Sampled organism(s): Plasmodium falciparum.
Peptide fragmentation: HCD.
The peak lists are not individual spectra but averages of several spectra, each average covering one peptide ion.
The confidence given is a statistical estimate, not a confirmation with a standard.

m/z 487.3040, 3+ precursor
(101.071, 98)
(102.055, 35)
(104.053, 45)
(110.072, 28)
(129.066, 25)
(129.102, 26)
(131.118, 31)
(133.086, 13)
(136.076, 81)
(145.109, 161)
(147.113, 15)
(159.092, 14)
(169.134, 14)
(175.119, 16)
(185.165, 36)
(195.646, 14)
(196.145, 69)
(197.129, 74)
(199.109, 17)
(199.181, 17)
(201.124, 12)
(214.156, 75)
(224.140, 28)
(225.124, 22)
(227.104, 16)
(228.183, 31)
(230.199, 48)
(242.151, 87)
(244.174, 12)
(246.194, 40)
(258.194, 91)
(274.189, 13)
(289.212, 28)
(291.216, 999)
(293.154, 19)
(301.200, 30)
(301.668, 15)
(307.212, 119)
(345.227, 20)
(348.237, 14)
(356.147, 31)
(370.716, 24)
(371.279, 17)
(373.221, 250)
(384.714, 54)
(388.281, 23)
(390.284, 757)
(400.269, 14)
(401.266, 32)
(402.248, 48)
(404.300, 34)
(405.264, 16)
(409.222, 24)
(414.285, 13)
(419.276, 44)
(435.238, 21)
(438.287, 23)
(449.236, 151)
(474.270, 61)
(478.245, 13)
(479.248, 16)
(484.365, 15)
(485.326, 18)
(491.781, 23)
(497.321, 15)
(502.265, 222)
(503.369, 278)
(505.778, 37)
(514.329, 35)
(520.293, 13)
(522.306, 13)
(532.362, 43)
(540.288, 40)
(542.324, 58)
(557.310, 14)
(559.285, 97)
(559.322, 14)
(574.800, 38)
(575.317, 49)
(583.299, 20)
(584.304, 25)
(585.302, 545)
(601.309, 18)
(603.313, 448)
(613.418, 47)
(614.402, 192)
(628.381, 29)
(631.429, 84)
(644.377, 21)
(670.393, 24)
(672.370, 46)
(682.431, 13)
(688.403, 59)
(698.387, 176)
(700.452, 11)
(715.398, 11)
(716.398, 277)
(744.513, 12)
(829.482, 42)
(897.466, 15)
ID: [+144.1021]-LDETLIQIVK[+144.1021]
Certainty: firm
Could also be: n/a
Chemical formula: C61[13C]6H118N14[15N]2O19
Calculated monoisotopic mass: 1458.8901 Da
Intensity explained: 70%
Bond coverage: 9 of 9
What each peak is: 291.216 [y(1)], 390.284 [y(2)], 585.302 [b(4)-H2O], 603.313 [b(4)], 503.369 [y(3)], 716.398 [b(5)], 373.221 [b(2)], 502.265 [b(3)], 614.402 [y(4)-NH3], 698.387 [b(5)-H2O], 145.109 [whole tag], 101.071 [immonium Q], 258.194 [b(1)], 242.151 [internal IQ], 631.429 [y(4)], 214.156 [internal IQ-CO], 474.270 [a(3)], 688.403 [a(5)], 575.317 [a(4)], 230.199 [a(1)], 613.418 [y(4)-H2O], 829.482 [b(6)], 102.055 [immonium E], 345.227 [a(2)], 195.646 [y(2)^2], 274.189 [y(1)-NH3], 744.513 [y(5)]